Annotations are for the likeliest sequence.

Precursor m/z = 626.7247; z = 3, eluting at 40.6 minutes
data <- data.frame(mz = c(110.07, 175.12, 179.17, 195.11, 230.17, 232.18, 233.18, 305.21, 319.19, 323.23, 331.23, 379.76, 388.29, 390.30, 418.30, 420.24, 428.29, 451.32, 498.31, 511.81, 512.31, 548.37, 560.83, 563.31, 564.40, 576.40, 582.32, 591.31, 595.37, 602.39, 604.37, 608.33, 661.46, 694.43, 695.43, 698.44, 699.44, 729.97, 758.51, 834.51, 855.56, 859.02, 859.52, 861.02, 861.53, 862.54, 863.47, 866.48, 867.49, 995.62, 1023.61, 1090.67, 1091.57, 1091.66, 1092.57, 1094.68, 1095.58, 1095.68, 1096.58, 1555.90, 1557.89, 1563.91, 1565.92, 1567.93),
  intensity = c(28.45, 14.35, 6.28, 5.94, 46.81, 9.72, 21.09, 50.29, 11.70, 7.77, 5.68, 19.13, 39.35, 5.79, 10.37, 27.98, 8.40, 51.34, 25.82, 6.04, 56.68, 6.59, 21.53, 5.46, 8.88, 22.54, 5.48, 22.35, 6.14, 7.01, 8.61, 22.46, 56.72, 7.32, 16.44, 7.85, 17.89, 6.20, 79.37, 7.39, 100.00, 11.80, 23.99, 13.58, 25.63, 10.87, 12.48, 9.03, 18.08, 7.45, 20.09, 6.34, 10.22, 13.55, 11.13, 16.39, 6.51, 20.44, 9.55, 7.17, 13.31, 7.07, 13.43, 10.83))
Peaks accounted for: {"855.56": "y5", "758.51": "y4", "661.46": "y3", "512.31": "b4++", "451.32": "y1", "305.21": "intact tag", "420.24": "b1", "591.31": "b3", "560.83": "b5++", "1023.61": "b4", "379.76": "y4++", "564.40": "y2", "604.37": "internal GNK[+304.2071]", "428.29": "y5++", "995.62": "a4", "729.97": "y8++", "195.11": "internal PP", "331.23": "y3++", "563.31": "a3"}
Peptide matches:
* [+304.2071]-DGNK[+304.2071]PPPLK[+304.2071] | firm, 99%
Mods: a TMTpro tag on the N-terminus, a TMTpro tag on K4 and a TMTpro tag on K9; Formula: C67[13C]21H147N15[15N]6O22; Monoisotopic mass: 1877.1556 Da; Precursor mass error: -1.8 ppm; Intensity explained: 47%; Backbone bonds with an ion: 7 of 8; Source protein: PDZ domain-containing protein 8 (PDZD8, Q8NEN9); Location: 560-568; Species: Homo sapiens

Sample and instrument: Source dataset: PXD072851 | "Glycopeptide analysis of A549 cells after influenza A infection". Recorded for this sample: organism: Homo sapiens; influenza A virus; strain: A549; material: cells; fraction: F13. Enzymatic digestion was performed using trypsin. Fragmentation type: HCD.